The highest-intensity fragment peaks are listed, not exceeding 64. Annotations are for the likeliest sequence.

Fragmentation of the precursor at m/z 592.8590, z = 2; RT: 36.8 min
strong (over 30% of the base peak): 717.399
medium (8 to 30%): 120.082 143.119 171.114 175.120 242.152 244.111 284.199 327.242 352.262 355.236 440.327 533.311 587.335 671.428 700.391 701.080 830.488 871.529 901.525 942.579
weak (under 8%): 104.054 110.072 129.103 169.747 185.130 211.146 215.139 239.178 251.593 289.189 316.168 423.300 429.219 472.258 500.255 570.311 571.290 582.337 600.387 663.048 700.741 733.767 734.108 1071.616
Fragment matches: {"289.189": "y3 +AAK", "533.311": "y5 +PF", "717.399": "y7 +PS", "830.488": "y8 +L", "901.525": "y9 +A", "1071.616": "y11 +GL", "171.114": "b2 +LG", "284.199": "b3 +L", "355.236": "b4 +A", "129.103": "y1-H2O", "143.119": "a2", "327.242": "a4", "185.130": "internal-LA", "211.146": "internal-LP", "242.152": "internal-GLA", "316.168": "internal-PFA", "429.219": "internal-PSPF", "500.255": "internal-PSPFA", "571.290": "internal-PSPFAA", "120.082": "imm. F"}
Possible identities:
- LGLALPSPFAAK [confident, 99%]
Mods: none | Elemental formula: C57H93N13O14 | Theoretical neutral mass: 1183.6965 Da | Bond coverage: 7 of 11 | From protein: Outer membrane protein assembly factor (C3Y92_15400, A0A4P6HQS6) | Order taken from the database: P6-S7, P8-F9, A10-K12

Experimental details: The sample: material: cells; genotype: wild type; treatment: electron donor: methanol; dose: 20 mM; medium: sulfate basal medium with cobalt and vitamin B12; time: mid-exponential phase. Cleaved with trypsin. Data were collected with HCD fragmentation on Orbitrap Exploris 480.